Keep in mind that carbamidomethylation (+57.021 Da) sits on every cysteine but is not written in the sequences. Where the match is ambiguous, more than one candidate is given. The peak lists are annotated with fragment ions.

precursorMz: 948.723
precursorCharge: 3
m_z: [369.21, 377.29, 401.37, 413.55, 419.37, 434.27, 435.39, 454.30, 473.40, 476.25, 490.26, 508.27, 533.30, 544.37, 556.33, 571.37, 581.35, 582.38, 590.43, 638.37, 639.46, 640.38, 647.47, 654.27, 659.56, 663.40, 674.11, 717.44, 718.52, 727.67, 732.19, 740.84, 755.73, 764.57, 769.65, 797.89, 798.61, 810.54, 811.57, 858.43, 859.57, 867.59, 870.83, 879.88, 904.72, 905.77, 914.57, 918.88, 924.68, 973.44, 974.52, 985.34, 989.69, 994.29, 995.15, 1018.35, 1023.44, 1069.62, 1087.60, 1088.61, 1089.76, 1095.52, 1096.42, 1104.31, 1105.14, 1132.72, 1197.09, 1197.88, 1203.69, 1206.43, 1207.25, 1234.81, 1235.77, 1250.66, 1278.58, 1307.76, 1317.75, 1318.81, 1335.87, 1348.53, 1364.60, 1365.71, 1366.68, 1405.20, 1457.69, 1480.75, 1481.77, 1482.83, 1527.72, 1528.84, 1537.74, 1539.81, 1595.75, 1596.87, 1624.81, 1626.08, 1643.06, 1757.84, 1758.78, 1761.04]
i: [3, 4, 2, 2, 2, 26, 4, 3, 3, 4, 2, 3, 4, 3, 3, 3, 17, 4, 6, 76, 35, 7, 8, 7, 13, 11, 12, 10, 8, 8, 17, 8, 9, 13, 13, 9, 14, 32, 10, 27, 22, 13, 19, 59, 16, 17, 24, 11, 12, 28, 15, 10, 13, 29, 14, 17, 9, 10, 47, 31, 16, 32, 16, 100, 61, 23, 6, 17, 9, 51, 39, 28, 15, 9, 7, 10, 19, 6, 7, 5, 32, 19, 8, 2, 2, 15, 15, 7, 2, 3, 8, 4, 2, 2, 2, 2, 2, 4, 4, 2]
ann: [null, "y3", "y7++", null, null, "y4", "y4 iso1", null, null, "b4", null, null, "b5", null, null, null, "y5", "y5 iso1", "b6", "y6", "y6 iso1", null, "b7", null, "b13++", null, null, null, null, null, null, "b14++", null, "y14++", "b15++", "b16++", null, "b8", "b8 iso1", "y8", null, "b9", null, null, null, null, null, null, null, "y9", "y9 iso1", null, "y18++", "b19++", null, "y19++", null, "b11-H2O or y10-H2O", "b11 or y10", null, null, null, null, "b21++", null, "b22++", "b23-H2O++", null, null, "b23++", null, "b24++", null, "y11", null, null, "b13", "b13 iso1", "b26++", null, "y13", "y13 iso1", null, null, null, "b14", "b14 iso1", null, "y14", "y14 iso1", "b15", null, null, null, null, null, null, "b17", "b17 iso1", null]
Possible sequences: {"(+28.03)-RGAYGGGYGGYDDYGGYNDGYGFGSDR": "high"}
Modifications: dimethylation on the N-terminus; Chemical formula: C125H162N34O44; Calculated mass: 2843.1484 Da; Intensity explained: 57%; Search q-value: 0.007; Source protein: Heterogeneous nuclear ribonucleoprotein H2 (HNRNPH2, P55795); Residues: 233-259; Taxon: Homo sapiens; Stretches of unproven order: R1-Y4, G10-D13, S25-D26

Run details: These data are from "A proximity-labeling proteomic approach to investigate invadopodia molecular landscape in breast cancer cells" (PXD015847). The sample was sourced from Homo sapiens. BioID proximity biotinylation was used to map the in-cell neighbours of the invadopodia protein Tks5 in MDA-MB-231 breast cancer cells seeded on gelatin. Biotinylated proteins captured from cells expressing full-length Tks5-BirA*, PX-domain-deleted Tks5-BirA* (short form, not localized to invadopodia) or BirA* alone were compared by label-free quantification, with biological duplicates each injected three times. The sample: strain: MDA-MB-231; material: cells; extract: avidin pulldown of biotinylated proteins. Digest: trypsin. The instrument in this experiment was LTQ Orbitrap Velos. Fragment masses are of low resolution, good to about 0.5 m/z.